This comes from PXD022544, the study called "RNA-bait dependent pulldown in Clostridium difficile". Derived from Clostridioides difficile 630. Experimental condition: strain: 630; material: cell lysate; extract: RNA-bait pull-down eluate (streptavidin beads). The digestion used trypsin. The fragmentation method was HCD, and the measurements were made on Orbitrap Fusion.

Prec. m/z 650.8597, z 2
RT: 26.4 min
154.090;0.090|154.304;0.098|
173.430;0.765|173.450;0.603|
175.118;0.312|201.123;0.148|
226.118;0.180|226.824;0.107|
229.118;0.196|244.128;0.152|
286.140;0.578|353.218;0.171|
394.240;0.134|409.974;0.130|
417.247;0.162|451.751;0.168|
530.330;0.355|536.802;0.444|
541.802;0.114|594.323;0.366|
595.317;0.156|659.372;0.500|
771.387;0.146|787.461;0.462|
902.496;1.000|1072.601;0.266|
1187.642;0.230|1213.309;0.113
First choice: IDGIDKEILQ(+0.98)R, 95%
Elemental formula: C56H97N15O20; Explained intensity: 69%; Bond coverage: 9 of 10; Organism: Clostridioides difficile; Neutral mass: 1299.705 Da; Order taken from the database: L9-Q10
Explained peaks:
154.090;0.090 = ?|154.304;0.098 = ?|
173.430;0.765 = ?|173.450;0.603 = ?|
175.118;0.312 = y1|201.123;0.148 = a2|
226.118;0.180 = ?|226.824;0.107 = ?|
229.118;0.196 = b2|244.128;0.152 = int DK|
286.140;0.578 = b3|353.218;0.171 = ?|
394.240;0.134 = y6++|409.974;0.130 = ?|
417.247;0.162 = y3|451.751;0.168 = y7++|
530.330;0.355 = y4|536.802;0.444 = y9++|
541.802;0.114 = ?|594.323;0.366 = y10++|
595.317;0.156 = ?|659.372;0.500 = y5|
771.387;0.146 = b7|787.461;0.462 = y6|
902.496;1.000 = y7|1072.601;0.266 = y9|
1187.642;0.230 = y10|1213.309;0.113 = ?